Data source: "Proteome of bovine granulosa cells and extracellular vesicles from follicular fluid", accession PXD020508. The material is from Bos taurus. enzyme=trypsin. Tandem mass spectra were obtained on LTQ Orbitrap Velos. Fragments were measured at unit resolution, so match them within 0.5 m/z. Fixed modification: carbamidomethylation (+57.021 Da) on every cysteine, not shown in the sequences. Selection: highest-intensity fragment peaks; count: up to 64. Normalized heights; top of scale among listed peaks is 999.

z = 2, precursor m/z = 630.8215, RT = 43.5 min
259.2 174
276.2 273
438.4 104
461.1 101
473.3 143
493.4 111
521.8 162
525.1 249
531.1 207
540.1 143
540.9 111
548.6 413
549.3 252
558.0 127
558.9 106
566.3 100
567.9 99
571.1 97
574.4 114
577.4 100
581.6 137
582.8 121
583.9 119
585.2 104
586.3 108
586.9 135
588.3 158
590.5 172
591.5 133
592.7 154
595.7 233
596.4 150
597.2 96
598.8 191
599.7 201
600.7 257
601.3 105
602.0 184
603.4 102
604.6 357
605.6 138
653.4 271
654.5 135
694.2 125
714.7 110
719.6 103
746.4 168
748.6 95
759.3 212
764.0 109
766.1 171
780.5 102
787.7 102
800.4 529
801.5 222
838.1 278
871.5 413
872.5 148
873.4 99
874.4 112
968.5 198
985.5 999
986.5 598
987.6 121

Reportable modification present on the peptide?
No, nothing to report.

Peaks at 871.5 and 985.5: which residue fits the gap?
For a gap of 114.0, the match is asparagine (N), with residue mass 114.0.

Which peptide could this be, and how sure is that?
FQNAFSQYKK
Conf.: 0.99
Alternative assignments: none

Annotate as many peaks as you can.
y3 438.4; y4 566.3; y5 653.4; y6 800.4; y7 871.5; y8 985.5; y8++ 493.4; b2 276.2; b4 461.1; b2-NH3 259.2; b8-H2O or y8-NH3 968.5; y5 isotope 654.5; y6 isotope 801.5; y7 isotope 872.5